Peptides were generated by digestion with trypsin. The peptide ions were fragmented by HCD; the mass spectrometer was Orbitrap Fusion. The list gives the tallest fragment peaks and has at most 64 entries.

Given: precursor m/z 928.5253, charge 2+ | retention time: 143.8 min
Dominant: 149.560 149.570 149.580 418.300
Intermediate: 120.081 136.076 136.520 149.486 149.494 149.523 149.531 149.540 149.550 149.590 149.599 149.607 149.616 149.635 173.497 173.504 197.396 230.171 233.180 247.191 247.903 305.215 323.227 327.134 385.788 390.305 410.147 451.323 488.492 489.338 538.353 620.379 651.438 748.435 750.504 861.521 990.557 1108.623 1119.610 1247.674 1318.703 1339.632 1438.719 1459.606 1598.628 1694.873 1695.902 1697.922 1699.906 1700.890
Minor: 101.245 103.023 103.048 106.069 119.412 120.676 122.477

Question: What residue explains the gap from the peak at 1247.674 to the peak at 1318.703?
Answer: The spacing comes out at 71.029. That corresponds to alanine (A), residue mass 71.037.

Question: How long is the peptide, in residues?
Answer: It has 11 residues.

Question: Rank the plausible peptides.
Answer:
1. (tmtpro)-LAMQLEEQASK(tmtpro) - almost certain, 99%

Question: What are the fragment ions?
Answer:
418.300,b1+
538.353,y2+
489.338,b2+
451.323,y1+
305.215,tag ion
390.305,a1+
748.435,b4+
620.379,b3+
861.521,b5+
990.557,b6+
1318.703,b9+
1247.674,b8+
1108.623,y7+
1119.610,b7+

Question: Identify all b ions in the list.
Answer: b1, b2, b3, b4, b5, b6, b7, b8 and b9.

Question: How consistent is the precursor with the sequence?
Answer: theoretical_mz=928.5258; error=-0.5 ppm.

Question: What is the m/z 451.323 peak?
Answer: m/z 451.323 is assigned as y1+, that is, the last residue (K), charge 1+.

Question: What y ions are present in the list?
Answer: y1, y2 and y7.